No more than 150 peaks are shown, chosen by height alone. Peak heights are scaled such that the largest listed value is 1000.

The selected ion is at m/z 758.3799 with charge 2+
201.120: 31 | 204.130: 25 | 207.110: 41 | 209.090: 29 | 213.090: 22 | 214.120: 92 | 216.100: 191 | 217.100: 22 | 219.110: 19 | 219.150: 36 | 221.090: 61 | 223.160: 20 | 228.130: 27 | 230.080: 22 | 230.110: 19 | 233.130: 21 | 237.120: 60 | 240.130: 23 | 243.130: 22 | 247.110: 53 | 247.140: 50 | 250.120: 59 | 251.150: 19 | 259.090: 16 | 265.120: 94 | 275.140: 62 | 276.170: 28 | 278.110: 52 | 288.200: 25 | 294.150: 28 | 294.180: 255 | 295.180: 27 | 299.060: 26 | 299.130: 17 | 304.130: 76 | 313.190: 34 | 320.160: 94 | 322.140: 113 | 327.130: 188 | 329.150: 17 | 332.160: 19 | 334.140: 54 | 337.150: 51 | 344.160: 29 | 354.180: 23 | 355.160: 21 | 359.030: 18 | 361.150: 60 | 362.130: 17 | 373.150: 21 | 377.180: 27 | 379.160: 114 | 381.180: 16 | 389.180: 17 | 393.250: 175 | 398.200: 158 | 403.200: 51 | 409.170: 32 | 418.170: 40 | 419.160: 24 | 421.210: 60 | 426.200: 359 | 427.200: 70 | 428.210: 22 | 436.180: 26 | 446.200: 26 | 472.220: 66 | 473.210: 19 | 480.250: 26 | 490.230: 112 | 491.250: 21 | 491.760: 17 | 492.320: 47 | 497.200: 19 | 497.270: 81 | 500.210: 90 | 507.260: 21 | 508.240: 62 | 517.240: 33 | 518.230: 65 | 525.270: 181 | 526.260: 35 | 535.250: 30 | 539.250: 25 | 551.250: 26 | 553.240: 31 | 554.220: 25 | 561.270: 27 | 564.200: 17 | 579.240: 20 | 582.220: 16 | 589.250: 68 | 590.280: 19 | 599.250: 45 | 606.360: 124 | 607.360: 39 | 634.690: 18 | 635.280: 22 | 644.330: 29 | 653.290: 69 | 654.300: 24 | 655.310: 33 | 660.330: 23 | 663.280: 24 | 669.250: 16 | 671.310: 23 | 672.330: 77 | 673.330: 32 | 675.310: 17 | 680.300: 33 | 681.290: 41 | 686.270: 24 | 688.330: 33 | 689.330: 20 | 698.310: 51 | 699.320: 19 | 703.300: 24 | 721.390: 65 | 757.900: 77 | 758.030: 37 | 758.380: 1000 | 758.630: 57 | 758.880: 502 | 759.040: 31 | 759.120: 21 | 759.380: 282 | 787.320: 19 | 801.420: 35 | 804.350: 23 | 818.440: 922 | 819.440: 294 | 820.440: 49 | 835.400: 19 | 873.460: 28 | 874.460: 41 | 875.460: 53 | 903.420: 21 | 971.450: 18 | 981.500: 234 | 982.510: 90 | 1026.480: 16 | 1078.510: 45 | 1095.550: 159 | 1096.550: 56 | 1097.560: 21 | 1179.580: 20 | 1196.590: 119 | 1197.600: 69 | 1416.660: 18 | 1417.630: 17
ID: VGYTNYPDNVVFK (confidence 99%)
Modified residues: none
Elemental formula: C71H102N16O21
Mass error: +3.1 ppm
Share of listed intensity explained: 64%
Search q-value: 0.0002
Source protein: Pyruvate carboxylase, mitochondrial (Pc, P52873)
Protein positions: 649-661
Peak assignments:
276.170 y2-H2O
294.180 y2
295.180 y2 13C
304.130 int. GYT-H2O
320.160 b3
322.140 int. GYT
327.130 int. PDN
361.150 int. YTN-H2O
379.160 int. YTN
393.250 y3
403.200 b4-H2O
421.210 b4
426.200 int. PDNV
427.200 int. PDNV 13C
428.210 int. DNVV
436.180 int. GYTN
491.250 y8^2
492.320 y4
517.240 b5-H2O
518.230 b5-NH3
525.270 int. PDNVV
535.250 b5
590.280 y10-NH3^2
606.360 y5
607.360 y5 13C
672.330 int. PDNVVF
673.330 int. PDNVVF 13C
680.300 b6-H2O
681.290 b6-NH3
698.310 b6
721.390 y6
758.380 precursor^2
758.880 precursor^2 13C
759.380 precursor^2 13C2
801.420 y7-NH3
818.440 y7
819.440 y7 13C
820.440 y7 13C2
981.500 y8
982.510 y8 13C
1078.510 y9-NH3
1095.550 y9
1096.550 y9 13C
1097.560 y9 13C2
1179.580 y10-NH3
1196.590 y10
1197.600 y10 13C
1416.660 y12

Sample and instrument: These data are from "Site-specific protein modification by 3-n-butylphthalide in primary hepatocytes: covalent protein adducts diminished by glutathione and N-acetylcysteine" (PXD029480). Taxon: Rattus norvegicus. The peptides result from digestion with trypsin. Instrument for these spectra: Q Exactive HF-X.